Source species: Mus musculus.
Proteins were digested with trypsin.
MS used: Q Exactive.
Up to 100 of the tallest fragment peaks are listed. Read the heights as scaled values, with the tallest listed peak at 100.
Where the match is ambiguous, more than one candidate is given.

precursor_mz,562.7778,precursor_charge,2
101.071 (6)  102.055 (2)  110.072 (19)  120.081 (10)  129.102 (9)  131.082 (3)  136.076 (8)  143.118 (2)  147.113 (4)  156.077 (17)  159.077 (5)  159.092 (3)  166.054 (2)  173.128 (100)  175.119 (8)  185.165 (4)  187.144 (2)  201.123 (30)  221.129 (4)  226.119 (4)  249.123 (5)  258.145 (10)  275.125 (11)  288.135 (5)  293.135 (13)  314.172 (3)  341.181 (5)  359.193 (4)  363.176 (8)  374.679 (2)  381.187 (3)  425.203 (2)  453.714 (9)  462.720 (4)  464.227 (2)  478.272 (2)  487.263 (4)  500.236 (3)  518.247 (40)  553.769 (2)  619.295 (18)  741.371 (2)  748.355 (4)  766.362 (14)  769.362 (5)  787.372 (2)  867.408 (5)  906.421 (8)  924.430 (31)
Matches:
#1 SLGTFTPQHH (confidence 99%)
Mods: none | Backbone bonds with an ion: 7 of 9 | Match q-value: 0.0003 | Protein: Voltage-gated potassium channel subunit beta-1 (Kcnab1, P63143) | Residues: 49-58 | Termini: one end was not made by the enzyme
Peaks accounted for: y1 at 156.077, y2 at 293.135, y4 at 518.247, y5 at 619.295, y6 at 766.362, y7 at 867.408, y8 at 924.430, y8^2 at 462.720, b2 at 201.123, b3 at 258.145, b4 at 359.193, y2-H2O at 275.125, y4-H2O at 500.236, y6-H2O at 748.355, y6-H2O^2 at 374.679, y7-H2O^2 at 425.203, y8-H2O at 906.421, y8-H2O^2 at 453.714, b4-H2O at 341.181, a2 at 173.128, parent-H2O^2 at 553.769, internal GT-CO at 131.082, internal GT at 159.077, internal TF-CO at 221.129, internal PQ at 226.119, internal TF at 249.123, internal PQH at 363.176, internal TPQH at 464.227, imm(Q) at 101.071, imm(H) at 110.072, imm(F) at 120.081